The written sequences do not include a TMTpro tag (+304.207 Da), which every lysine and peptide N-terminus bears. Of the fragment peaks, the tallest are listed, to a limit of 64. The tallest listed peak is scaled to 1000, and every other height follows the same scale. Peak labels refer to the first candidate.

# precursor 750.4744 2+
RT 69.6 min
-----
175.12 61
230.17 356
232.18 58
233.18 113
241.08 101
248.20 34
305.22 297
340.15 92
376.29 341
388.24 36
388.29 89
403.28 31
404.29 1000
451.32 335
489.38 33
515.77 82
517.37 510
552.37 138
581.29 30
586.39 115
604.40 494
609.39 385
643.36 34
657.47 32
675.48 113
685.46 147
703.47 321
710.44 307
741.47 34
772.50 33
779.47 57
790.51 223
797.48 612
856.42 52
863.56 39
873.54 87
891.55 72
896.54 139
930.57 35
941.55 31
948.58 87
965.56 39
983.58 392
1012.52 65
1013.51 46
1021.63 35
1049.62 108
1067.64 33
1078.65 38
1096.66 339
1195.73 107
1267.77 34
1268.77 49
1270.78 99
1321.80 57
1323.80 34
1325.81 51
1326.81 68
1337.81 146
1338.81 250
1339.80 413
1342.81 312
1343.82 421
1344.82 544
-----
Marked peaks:
y1 451.32
y2 552.37
y3 609.39
y4 710.44
y5 797.48
y6 896.54
y7 983.58
y8 1096.66
b1 404.29
b2 517.37
b3 604.40
b4 703.47
b5 790.51
b6 891.55
b7 948.58
b8 1049.62
y5-18 779.47
y7-18 965.56
y8-18 1078.65
b3-18 586.39
b4-18 685.46
b5-18 772.50
b6-18 873.54
b7-18 930.57
a1 376.29
a2 489.38
a4 675.48
a6 863.56
a8 1021.63
parent-18^2 741.47
tag ion 305.22
ID: VISVSTGTK
P(correct): 99%
Other candidates: nothing close
Mods: only the fixed ones; Molecular formula: C54[13C]14H120N12[15N]4O20; Error: +8.4 ppm; Explained intensity: 64%; Protein: Double-stranded RNA-specific editase 1 (Adarb1, Q91ZS8); Residues: 368-376

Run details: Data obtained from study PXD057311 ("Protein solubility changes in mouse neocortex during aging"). The origin of the sample is Mus musculus. Conditions of this sample: run type: fraction series; material: neocortex; fraction: basic pH fraction 20. The peptides result from digestion with trypsin. Fragment spectra were generated by HCD and measured on Orbitrap Exploris 480.